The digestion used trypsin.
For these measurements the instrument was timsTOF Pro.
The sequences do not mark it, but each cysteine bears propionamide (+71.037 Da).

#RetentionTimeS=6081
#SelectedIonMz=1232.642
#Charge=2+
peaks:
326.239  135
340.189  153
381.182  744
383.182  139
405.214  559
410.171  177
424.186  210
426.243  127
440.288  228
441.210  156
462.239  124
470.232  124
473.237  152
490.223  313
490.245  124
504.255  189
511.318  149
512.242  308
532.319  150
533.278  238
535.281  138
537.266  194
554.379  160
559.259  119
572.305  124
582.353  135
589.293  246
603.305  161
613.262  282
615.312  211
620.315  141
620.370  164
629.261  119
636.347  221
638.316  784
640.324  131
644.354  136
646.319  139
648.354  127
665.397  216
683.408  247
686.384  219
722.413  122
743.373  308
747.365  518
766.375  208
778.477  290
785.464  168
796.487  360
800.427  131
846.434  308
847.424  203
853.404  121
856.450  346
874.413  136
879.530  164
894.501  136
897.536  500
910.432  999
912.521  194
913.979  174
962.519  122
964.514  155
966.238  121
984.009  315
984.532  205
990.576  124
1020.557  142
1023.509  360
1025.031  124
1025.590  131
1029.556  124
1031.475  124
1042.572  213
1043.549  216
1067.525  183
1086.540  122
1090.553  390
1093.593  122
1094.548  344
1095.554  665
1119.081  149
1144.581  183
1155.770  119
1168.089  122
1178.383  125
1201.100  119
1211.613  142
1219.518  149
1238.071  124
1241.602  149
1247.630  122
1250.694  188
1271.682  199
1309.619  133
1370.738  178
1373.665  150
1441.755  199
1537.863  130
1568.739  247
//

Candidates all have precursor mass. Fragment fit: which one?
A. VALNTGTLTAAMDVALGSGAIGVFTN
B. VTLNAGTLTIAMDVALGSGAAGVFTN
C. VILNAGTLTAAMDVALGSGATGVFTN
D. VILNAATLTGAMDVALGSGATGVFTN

VILNAATLTGAMDVALGSGATGVFTN, option D. Counting the matched b and y ions gives 3 for A, 2 for B, 15 for C and 19 for D.

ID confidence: near certain, 99%
Matched peaks: 326.24 (b3), 381.18 (y3), 405.21 (internal TGVF), 440.29 (b4), 462.24 (y4-H2O), 511.32 (b5), 537.27 (y5), 582.35 (b6), 620.32 (y6-H2O), 638.32 (y6), 665.40 (b7-H2O), 683.41 (b7), 766.38 (y8), 778.48 (b8-H2O), 796.49 (b8), 853.40 (y9), 879.53 (b9-H2O), 897.54 (b9), 910.43 (y10), 1023.51 (y11), 1025.59 (b11), 1094.55 (y12), 1271.68 (b13), 1370.74 (b14), 1441.76 (b15)